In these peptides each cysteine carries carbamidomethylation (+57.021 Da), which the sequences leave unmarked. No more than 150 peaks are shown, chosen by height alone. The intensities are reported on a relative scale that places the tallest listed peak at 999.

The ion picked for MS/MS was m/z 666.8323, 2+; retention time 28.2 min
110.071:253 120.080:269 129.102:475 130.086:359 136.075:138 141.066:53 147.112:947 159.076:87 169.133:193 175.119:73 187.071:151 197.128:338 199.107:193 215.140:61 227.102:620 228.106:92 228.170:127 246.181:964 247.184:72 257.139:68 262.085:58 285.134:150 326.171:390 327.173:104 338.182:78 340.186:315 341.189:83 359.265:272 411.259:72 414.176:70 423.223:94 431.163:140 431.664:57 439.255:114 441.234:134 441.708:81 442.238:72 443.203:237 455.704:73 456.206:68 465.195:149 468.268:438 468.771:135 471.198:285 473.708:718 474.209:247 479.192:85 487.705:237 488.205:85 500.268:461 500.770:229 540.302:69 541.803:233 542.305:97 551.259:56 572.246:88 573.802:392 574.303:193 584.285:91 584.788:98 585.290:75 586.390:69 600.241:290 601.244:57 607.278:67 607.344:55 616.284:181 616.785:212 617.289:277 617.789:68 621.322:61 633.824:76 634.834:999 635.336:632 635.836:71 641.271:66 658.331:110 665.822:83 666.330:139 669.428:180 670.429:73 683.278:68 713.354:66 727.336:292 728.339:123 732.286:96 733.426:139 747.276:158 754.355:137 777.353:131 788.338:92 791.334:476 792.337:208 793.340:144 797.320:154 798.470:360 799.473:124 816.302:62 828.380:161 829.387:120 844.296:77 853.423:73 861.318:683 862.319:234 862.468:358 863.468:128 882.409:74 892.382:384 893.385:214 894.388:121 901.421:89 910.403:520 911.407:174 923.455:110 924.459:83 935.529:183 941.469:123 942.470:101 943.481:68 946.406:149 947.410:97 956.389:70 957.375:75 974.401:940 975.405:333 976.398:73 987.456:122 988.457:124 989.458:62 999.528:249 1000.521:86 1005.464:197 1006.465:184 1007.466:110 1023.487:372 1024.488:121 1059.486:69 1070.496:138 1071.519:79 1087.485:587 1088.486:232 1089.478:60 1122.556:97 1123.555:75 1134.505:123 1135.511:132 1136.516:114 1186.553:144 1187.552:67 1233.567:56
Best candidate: GEFHEM(+15.99)NIIVK, 99%
Modified residues: oxidation on M6
Precursor mass error: -3.2 ppm
Share of listed intensity explained: 60%
Backbone bonds with an ion: 9 of 10
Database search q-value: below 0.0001
Protein match: Translation initiation factor IF-2 (infB, A0A2D3LIT6)
Order taken from the database: G1-E2
Fragment matches:
parent-CH4SO++: 634.834
y2: 246.181
y1: 147.112
b8: 974.401
b7: 861.318
parent-CH4SO++ isotope: 635.336
b9: 1087.485
b8-CH4SO: 910.403
y1-H2O: 129.102
y8++: 500.268
y8-CH4SO++: 468.268
y9++: 573.802
b9-CH4SO: 1023.487
y7-CH4SO: 798.470
y1-NH3: 130.086
y7: 862.468
b8 isotope: 975.405
b5: 600.241
b4: 471.198
y3: 359.265
imm(F): 120.080
imm(H): 110.071
y8: 999.528
b8++: 487.705
a4: 443.203
b7 isotope: 862.319
y9-CH4SO++: 541.803
b9 isotope: 1088.486
y8++ isotope: 500.770
y9++ isotope: 574.303
y8-CH4SO: 935.529
y6-CH4SO: 669.428
b8-CH4SO isotope: 911.407
b6: 747.276
b7-CH4SO: 797.320
b2: 187.071
internal-FH: 285.134
a8: 946.406
b10: 1186.553
b7++: 431.163
y6: 733.426
y8-CH4SO++ isotope: 468.771
y7 isotope: 863.468
y2-H2O: 228.170
y7-CH4SO isotope: 799.473
b9-CH4SO isotope: 1024.488
y9-CH4SO++ isotope: 542.305
a8 isotope: 947.410
b10-CH4SO: 1122.556
y7-NH3++: 423.223
a5: 572.246
a2: 159.076
b8-NH3++: 479.192
b8++ isotope: 488.205
b7-NH3: 844.296
b10-CH4SO isotope: 1123.555
b8-NH3: 957.375
y6-CH4SO isotope: 670.429
y2 isotope: 247.184
parent-CH4SO++ 2nd isotope: 635.836
internal-EFH: 414.176
b8-H2O: 956.389
y5: 586.390
a9: 1059.486
internal-FH-CO: 257.139
b6-CH4SO: 683.278
b10 isotope: 1187.552
internal-M(+15.99)N: 262.085
b7++ isotope: 431.664
b5 isotope: 601.244

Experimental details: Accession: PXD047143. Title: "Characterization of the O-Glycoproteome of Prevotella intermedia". Sample origin: Prevotella intermedia ATCC 25611 = DSM 20706. The sample: strain: ATCC 25611. The protease here was trypsin. What were the spectra measured on? Orbitrap Fusion Lumos.